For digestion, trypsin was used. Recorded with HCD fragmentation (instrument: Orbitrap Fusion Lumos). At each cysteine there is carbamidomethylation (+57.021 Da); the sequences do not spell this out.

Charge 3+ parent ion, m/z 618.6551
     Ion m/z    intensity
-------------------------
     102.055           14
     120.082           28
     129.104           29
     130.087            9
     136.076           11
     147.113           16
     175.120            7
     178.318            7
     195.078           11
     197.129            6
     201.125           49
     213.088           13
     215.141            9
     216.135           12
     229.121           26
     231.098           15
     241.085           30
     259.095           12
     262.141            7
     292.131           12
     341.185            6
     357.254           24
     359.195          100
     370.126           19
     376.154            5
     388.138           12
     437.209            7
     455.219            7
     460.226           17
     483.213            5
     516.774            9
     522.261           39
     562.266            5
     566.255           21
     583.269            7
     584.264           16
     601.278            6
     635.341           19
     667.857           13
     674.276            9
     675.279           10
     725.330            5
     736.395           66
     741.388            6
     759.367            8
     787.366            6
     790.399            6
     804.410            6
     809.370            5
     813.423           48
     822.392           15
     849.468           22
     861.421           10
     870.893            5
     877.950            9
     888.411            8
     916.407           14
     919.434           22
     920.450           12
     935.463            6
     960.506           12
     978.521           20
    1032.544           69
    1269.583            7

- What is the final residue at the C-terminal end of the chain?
  Lysine [K].

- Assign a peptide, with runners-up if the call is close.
  VESGFSSKPSEFTNPLK (prob. 99%)

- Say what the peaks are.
  102.055 imm(E), 120.082 imm(F), 129.104 y1-H2O, 130.087 y1-NH3, 147.113 y1, 201.125 a2, 229.121 b2, 292.131 int(SGF), 357.254 y3, 460.226 b9^2, 516.774 y9^2, 667.857 y12^2, 741.388 y13^2, 804.410 y15-H2O^2, 813.423 y15^2, 822.392 b8, 877.950 y16^2, 919.434 b9, 1032.544 y9
Likely interfering peptide: EEEITLYPDK (2+, m/z 618.81): 259.095 b2, 262.141 y2, 359.195 y3, 388.138 b3, 522.261 y4, 635.341 y5, 736.395 y6, 978.521 y8